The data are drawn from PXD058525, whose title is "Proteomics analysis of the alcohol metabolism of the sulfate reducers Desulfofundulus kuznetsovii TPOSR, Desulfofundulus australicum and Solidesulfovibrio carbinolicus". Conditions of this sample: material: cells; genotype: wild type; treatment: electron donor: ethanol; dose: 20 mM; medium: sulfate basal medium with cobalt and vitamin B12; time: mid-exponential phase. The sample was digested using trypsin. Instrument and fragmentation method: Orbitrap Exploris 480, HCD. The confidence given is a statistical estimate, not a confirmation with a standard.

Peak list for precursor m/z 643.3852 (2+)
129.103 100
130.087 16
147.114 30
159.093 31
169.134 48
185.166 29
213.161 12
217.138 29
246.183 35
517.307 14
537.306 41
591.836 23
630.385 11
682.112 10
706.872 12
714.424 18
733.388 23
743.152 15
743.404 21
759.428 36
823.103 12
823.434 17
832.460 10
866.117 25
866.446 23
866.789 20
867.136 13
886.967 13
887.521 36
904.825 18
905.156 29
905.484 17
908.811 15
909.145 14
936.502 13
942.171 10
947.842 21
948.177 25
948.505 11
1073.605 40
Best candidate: LVWKELLAGEK (prob. 99%)
PTMs: none
Matched intensity: 41%
Bond coverage: 5 of 10
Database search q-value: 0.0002
Protein match: isocitrate dehydrogenase (NADP(+)) (C3Y92_12950, A0A4P6HM41)
Measured neutral mass: 1284.756 Da
Identified fragments: 129.103 [y1-H2O+], 130.087 [y1-NH3+], 147.114 [y1+], 159.093 [imm W], 185.166 [a2+], 213.161 [b2+], 537.306 [y9++], 630.385 [y6+], 759.428 [y7+], 887.521 [y8+], 1073.605 [y9+]